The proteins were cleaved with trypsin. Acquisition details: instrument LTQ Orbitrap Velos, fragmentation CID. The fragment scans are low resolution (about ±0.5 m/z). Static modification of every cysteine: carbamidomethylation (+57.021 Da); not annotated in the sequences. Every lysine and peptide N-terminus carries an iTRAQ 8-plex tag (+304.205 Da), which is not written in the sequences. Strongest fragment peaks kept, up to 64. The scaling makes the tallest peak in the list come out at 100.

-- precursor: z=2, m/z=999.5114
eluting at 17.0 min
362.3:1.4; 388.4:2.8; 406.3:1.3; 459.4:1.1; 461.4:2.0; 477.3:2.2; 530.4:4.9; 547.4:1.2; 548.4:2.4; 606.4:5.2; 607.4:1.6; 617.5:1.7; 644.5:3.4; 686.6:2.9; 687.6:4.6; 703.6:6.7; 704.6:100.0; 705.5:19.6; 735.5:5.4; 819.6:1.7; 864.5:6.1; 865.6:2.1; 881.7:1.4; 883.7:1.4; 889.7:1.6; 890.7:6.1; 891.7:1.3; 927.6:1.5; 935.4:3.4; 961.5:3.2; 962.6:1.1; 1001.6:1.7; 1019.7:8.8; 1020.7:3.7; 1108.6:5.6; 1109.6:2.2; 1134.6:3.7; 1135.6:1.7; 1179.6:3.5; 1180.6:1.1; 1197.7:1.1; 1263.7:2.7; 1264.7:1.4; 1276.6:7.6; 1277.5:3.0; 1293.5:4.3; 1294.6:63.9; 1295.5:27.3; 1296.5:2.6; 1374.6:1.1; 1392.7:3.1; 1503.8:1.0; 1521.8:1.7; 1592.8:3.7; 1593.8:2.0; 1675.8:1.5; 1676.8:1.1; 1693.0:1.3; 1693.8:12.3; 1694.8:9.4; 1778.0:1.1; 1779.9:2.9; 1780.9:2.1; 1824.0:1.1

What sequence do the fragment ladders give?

The precursor is at m/z 999.5114, its charge is 2+, and its neutral mass is 1997.008 Da.

Reading from the C-terminal end, the y series starts at water plus a proton (19.018):
y? 704.6: +685.6 = a gap that this step does not resolve
y? 890.7: +186.1 = perhaps W, or A + D, or E + G, or S + V (order unknown)
y? 1019.7: +129.0 = E
y? 1134.6: +114.9 = D
y? 1263.7: +129.1 = E
y? 1392.7: +129.0 = E
y? 1592.8: +200.1 = perhaps A + E, or L/I + S, or T + V (order unknown)
Remaining mass between the last y ion and MH+: 405.2 = T with the terminal +304.21

In the b series, reading runs from the N-terminus and begins at a proton (1.007):
b1 406.3: +405.3 = T with the terminal +304.21
b2 477.3: +71.0 = A
b3 606.4: +129.1 = E
b4 735.5: +129.1 = E
b5 864.5: +129.0 = E
b7 1108.6: +244.1 = perhaps D + E, or F + P, or L/I + M, or M(+15.99) + P (order unknown)
b8 1179.6: +71.0 = A
b9 1294.6: +115.0 = D
What remains between the final b ion and the whole peptide (MH+, less water)? 685.4 = a gap that this step does not resolve

These singly charged ions give only part of the sequence: TAEEEDEAD[gap 685.6].

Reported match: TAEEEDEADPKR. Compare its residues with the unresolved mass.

PK[+304.2054]R weighs 685.454, for the gap of 685.6.
Its calculated mass is 1997.016 Da, and the precursor gives 1997.008.

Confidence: 99%
Identified fragments: 406.3 is b1; 477.3 is b2; 606.4 is b3; 686.6 is y3-18; 687.6 is y3-17; 704.6 is y3; 705.5 is y3+i; 735.5 is b4; 864.5 is b5; 865.6 is b5+i; 890.7 is y5; 891.7 is y5+i; 961.5 is b6-18; 962.6 is b6-18+i; 1001.6 is y6-18; 1019.7 is y6; 1020.7 is y6+i; 1108.6 is b7; 1109.6 is b7+i; 1134.6 is y7; 1135.6 is y7+i; 1179.6 is b8; 1180.6 is b8+i; 1263.7 is y8; 1264.7 is y8+i; 1276.6 is b9-18; 1277.5 is b9-18+i; 1294.6 is b9; 1295.5 is b9+i; 1392.7 is y9; 1592.8 is y11; 1593.8 is y11+i